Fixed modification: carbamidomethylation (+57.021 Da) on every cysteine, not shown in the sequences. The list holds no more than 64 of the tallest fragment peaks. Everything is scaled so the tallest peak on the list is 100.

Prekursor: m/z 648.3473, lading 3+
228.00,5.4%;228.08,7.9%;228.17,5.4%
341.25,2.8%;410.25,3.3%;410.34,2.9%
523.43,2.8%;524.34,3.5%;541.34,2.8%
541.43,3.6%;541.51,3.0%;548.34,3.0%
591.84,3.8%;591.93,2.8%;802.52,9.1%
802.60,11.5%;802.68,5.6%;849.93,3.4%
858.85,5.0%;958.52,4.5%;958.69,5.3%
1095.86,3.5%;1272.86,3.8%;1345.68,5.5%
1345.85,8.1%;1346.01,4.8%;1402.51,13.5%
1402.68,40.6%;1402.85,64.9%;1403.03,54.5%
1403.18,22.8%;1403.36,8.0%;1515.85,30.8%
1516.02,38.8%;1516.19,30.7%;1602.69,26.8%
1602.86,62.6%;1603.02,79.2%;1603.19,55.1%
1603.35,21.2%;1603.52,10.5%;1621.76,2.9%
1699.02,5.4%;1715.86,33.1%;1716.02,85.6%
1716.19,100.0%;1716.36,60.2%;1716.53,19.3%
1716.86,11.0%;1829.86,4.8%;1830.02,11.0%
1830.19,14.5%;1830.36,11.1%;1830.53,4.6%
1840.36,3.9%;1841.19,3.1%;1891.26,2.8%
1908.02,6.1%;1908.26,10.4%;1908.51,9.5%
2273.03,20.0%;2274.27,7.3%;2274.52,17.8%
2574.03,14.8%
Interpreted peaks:
228.08  b2
341.25  b3
410.34  b4-H2O
523.43  b5-H2O
541.43  b5
548.34  y9++
858.85  y15++
958.69  y8
1095.86  y9
1345.85  y11
1402.85  y12
1516.02  y13
1603.02  y14
1699.02  y15-NH3
1716.19  y15
1830.19  y16
Top candidate: LNLSLGYSHPVEFEIPK (0.99)
PTMs: none
Matched intensity: 30%
Cleavages seen: 8 of 16
From protein: Large ribosomal subunit protein uL6 (rplF, Q6MSP0)
Observed mass: 1942.020 Da
Residues whose order the peaks leave open: Y7-S8, P10-K17

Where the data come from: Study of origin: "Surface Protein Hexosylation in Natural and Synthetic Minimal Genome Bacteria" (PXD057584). The study's record names Mycoplasmoides genitalium G37 and Mycoplasma mycoides subsp. capri str. GM12. Conditions of this sample: strain: JCVI-Syn3A; material: membrane-enriched cell fraction; genotype: synthetic minimal genome; medium: SP4 medium with 3 mg/mL maltose; time: stationary phase; extract: trypsin/Lys-C digest, C18 cleanup. For digestion, trypsin was used. Source instrument: LTQ Orbitrap Velos Pro. Fragment tolerance: 0.5 m/z.